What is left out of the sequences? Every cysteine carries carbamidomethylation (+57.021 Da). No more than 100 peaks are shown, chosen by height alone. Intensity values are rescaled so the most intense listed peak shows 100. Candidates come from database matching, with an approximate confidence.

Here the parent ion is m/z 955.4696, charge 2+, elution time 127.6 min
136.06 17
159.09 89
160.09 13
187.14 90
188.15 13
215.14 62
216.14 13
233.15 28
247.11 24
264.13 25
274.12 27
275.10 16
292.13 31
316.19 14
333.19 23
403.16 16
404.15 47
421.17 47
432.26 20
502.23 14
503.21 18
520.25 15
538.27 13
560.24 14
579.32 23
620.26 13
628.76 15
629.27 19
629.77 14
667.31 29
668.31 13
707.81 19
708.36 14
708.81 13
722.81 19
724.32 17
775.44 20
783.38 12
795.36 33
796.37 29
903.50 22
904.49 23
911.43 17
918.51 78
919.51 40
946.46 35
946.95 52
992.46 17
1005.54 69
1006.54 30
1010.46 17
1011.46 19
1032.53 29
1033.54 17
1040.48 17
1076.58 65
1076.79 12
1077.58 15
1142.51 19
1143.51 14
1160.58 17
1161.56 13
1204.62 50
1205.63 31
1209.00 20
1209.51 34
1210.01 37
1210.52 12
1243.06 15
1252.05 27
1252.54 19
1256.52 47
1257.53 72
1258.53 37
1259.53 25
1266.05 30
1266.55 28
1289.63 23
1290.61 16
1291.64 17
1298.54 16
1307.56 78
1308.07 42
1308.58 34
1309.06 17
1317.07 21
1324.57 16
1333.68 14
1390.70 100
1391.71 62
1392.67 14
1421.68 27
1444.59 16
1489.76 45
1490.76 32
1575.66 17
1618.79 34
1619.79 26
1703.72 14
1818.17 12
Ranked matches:
#1 QYEVGEQASPIEFVTGR, near certain
Elemental formula: C84H128N22O29; Calculated monoisotopic mass: 1908.9218 Da; Explained intensity: 40%; Cleavages seen: 12 of 16; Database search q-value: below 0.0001; Precursor neutral mass: 1908.925 Da; Stretches of unproven order: Q1-Y2, P10-I11, T15-R17
Fragment annotation: 333.19 is y3 +TGR | 432.26 is y4 +V | 579.32 is y5 +F | 708.36 is y6 +E | 918.51 is y8 +PI | 1005.54 is y9 +S | 1076.58 is y10 +A | 1204.62 is y11 +Q | 1333.68 is y12 +E | 1390.70 is y13 +G | 1489.76 is y14 +V | 1618.79 is y15 +E | 292.13 is b2 +QY | 421.17 is b3 +E | 520.25 is b4 +V | 274.12 is b2-H2O | 275.10 is b2-NH3 | 403.16 is b3-H2O | 404.15 is b3-NH3 | 502.23 is b4-H2O | 503.21 is b4-NH3 | 560.24 is b5-NH3 | 264.13 is a2 | 946.46 is parent-H2O++ | 946.95 is parent-NH3++ | 919.51 is y8 isotope | 1006.54 is y9 isotope | 1077.58 is y10 isotope | 1205.63 is y11 isotope | 1391.71 is y13 isotope | 1490.76 is y14 isotope | 1619.79 is y15 isotope

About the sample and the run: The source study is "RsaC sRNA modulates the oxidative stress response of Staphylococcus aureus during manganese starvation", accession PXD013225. organism=Staphylococcus aureus. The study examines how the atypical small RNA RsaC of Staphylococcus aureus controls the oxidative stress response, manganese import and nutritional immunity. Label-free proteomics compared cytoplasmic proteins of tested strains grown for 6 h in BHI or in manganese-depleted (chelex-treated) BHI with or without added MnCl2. The sample: material: cytoplasmic proteins; method: label-free nanoLC-MS/MS. Protease used: trypsin.